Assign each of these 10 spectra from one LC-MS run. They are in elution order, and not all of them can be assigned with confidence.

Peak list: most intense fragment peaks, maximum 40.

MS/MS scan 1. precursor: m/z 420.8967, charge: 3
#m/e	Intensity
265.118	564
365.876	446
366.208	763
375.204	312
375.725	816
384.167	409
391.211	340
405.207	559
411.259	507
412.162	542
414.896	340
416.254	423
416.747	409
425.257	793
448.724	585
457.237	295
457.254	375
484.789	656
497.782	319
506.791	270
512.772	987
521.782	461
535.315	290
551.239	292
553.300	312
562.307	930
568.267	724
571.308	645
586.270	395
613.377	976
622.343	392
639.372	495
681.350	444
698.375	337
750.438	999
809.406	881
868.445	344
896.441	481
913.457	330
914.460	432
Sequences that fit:
- EYHRLQSKVT, 99%
Precursor mass error: +4.8 ppm
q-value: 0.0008
Protein: Argininosuccinate synthase (Ass1, P16460)
Protein positions: 401-410
Protein's organism: Mus musculus
Matched peaks: 416.254 y7^2+ | 484.789 y8^2+ | 586.270 b4 | 914.460 b7 | 521.782 b8^2+ | 571.308 b9^2+ | 412.162 b3-18 | 568.267 b4-18 | 681.350 b5-18 | 809.406 b6-18 | 405.207 b6-18^2+ | 896.441 b7-18 | 448.724 b7-18^2+ | 512.772 b8-18^2+ | 562.307 b9-18^2+ | 265.118 a2 | 414.896 precursor-18^3+ | 535.315 internal HRLQ

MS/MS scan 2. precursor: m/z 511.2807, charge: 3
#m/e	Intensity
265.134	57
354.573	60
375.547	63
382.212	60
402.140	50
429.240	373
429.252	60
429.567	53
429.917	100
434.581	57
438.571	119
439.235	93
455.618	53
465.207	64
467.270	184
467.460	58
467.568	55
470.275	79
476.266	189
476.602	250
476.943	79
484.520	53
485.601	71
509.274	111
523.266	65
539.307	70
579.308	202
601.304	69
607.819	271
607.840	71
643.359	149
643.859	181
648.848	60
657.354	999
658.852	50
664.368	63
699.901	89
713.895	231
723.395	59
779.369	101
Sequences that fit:
- AHNRHYKHLGVLS, 90%
Precursor mass error: +2.3 ppm
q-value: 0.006
Protein: Solute carrier family 25 member 16 (Slc25a16, Q8C0K5)
Protein positions: 66-78
Protein's organism: Mus musculus
Matched peaks: 779.369 b6 | 579.308 b9^2+ | 607.819 b10^2+ | 657.354 b11^2+ | 713.895 b12^2+

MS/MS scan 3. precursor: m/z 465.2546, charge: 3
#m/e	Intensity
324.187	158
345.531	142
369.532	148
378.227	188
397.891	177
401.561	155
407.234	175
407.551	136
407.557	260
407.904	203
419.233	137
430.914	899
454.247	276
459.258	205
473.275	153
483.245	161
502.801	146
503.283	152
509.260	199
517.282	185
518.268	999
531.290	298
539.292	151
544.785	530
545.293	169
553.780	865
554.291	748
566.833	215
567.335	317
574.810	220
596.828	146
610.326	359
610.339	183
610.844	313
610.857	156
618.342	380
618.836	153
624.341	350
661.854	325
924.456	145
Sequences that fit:
- ASKARDDYKALVG, 99%
Precursor mass error: +4.2 ppm
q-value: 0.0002
Protein: Ras GTPase-activating-like protein IQGAP2 (Iqgap2, Q3UQ44)
Protein positions: 763-775
Protein's organism: Mus musculus
Matched peaks: 554.291 y10^2+ | 618.342 y11^2+ | 661.854 y12^2+ | 518.268 b9^2+ | 553.780 b10^2+ | 610.326 b11^2+ | 545.293 y10-18^2+ | 509.260 b9-18^2+ | 544.785 b10-18^2+ | 459.258 precursor-18^3+

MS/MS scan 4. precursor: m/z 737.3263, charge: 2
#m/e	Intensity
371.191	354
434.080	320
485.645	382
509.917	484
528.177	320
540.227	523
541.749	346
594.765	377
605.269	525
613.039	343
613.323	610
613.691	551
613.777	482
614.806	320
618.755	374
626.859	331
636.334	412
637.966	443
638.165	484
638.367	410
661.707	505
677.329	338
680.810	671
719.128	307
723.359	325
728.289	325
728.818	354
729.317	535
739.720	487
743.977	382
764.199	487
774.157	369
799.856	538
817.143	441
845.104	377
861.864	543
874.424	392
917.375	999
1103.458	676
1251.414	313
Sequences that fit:
- [Acetyl]-AKEWGYASHNGPD, 90%
Precursor mass error: +4.1 ppm
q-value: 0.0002
Protein: Carbonic anhydrase 3 (Ca3, P16015)
Protein positions: 2-14
Protein's organism: Mus musculus
Matched peaks: 917.375 y9 | 1103.458 y10 | 680.810 y12^2+ | 371.191 b3 | 613.777 b11-17^2+ | 728.818 precursor-17^2+ | 729.317 precursor-17^2+ isotope

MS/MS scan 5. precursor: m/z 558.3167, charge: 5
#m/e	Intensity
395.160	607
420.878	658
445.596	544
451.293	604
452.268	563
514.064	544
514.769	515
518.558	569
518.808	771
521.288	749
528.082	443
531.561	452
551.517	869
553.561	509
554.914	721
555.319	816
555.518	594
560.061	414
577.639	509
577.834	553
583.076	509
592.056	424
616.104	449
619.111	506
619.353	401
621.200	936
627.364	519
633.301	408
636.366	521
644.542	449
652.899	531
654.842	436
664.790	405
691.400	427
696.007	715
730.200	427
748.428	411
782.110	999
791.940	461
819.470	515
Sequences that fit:
- EVSKTGDLRKVYGTVLSRHHHLVR, 90%
Precursor mass error: +2.0 ppm
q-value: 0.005
Protein: Alpha-aminoadipic semialdehyde synthase, mitochondrial (Aass, Q99K67)
Protein positions: 250-273
Protein's organism: Mus musculus
Matched peaks: 521.288 y8^2+ | 577.834 y9^2+ | 627.364 y10^2+ | 452.268 y11^3+ | 748.428 y19^3+ | 782.110 y20^3+ | 554.914 precursor-17^5+

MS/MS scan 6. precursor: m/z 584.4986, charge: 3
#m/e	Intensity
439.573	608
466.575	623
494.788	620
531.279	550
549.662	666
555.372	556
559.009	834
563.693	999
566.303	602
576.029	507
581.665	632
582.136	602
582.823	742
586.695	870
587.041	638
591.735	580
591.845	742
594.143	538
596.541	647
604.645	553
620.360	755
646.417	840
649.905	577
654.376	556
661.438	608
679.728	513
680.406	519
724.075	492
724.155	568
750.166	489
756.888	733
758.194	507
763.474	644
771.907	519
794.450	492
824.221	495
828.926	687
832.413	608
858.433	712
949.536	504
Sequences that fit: unidentified

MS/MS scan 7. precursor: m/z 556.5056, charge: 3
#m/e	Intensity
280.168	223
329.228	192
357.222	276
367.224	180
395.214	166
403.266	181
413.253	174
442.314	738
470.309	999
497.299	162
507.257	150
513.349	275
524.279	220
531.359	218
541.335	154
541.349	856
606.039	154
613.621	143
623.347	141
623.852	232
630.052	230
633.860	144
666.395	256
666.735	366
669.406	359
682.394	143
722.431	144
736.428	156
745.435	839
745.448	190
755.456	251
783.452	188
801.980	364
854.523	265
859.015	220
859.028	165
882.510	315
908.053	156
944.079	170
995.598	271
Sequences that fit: no reliable match

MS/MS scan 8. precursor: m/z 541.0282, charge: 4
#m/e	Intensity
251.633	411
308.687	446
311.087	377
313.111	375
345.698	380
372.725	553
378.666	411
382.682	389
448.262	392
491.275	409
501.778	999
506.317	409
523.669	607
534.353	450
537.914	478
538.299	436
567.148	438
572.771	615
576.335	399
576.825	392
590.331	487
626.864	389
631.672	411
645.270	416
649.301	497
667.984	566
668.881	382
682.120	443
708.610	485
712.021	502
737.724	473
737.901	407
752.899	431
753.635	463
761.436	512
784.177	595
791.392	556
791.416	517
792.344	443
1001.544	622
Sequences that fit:
- SHHPADFTPAVHASLDKFLA, 30%
- SHHPADFTPAVHASLDKFIA, 30%
Leucine and isoleucine cannot be told apart here.
Matched peaks (best match): 1001.544 y9 | 645.270 b6 | 792.344 b7 | 649.301 b12^2+

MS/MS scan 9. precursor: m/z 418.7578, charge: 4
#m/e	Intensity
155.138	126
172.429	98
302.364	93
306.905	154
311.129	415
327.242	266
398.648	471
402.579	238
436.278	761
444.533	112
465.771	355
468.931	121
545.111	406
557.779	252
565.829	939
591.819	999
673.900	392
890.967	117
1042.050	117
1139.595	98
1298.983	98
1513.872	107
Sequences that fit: no reliable match

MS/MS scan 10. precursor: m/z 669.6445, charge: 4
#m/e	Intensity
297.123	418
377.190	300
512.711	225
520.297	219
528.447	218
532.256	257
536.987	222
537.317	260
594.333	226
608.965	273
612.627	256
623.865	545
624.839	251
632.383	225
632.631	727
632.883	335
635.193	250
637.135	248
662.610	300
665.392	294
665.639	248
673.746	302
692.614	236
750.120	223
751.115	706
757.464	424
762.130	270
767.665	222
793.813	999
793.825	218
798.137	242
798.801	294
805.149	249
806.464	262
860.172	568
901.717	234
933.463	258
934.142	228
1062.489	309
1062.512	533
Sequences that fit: unidentified

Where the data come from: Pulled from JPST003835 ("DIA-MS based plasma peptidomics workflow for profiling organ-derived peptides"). In terms of species, the sample is from Mus musculus. Recorded for this sample: material: liver; extract: endogenous peptide extract. The workflow contained no protease digestion step. Instrument of acquisition: timsTOF HT.